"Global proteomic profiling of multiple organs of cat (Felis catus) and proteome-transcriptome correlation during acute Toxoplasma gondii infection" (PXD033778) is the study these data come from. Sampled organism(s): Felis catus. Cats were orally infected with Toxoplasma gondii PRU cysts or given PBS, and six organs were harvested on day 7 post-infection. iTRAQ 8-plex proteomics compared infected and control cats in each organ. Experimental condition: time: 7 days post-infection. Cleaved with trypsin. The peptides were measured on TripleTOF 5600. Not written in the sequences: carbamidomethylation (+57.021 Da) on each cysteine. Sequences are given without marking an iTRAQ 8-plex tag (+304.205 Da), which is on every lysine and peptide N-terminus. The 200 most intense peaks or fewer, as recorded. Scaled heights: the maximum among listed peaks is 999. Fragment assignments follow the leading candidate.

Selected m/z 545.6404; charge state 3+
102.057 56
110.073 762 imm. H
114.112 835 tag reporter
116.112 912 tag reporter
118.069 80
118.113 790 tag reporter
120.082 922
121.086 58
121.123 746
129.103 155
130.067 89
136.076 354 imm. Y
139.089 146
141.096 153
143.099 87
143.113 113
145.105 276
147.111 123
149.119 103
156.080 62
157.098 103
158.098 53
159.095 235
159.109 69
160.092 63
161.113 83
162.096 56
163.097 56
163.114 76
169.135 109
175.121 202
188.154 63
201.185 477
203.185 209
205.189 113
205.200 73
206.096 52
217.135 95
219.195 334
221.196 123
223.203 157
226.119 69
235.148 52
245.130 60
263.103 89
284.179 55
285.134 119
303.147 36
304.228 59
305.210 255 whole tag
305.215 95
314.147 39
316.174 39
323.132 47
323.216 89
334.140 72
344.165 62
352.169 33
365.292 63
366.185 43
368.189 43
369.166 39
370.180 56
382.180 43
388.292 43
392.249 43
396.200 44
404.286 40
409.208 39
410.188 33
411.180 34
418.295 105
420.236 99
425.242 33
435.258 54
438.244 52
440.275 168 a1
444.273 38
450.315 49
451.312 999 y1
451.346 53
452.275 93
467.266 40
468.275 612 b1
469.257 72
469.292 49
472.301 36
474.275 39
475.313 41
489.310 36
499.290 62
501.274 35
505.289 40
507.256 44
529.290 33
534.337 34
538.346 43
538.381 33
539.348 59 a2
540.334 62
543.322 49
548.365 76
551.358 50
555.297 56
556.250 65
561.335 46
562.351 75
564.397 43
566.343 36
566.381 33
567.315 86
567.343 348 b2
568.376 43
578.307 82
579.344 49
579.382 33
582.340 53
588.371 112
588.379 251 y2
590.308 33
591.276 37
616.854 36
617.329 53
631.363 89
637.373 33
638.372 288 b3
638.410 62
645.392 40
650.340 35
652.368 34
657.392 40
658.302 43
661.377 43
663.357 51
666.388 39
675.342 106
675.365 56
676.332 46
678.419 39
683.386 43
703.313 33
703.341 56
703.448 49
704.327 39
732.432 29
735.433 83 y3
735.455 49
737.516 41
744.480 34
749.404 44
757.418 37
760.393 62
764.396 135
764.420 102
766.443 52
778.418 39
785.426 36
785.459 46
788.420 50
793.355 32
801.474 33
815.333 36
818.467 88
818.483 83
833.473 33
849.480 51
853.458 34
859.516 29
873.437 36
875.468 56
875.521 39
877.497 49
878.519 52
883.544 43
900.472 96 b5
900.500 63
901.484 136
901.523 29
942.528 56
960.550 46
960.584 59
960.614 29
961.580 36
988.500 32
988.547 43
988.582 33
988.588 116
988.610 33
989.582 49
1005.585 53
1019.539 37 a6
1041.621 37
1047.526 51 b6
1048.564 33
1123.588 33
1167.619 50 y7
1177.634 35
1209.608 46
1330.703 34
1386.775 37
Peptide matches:
* YVAFDFHK (confidence 0.99)
Calculated monoisotopic mass: 1633.9078 Da; Mass error: -5.1 ppm; Intensity explained: 34%; Protein match: Phosphatidylinositol-3-phosphatase SAC1 (SACM1L, A0ABI8ALI2); Species: Felis catus; Measured neutral mass: 1633.899 Da; Residues the ladder does not order: F4-D5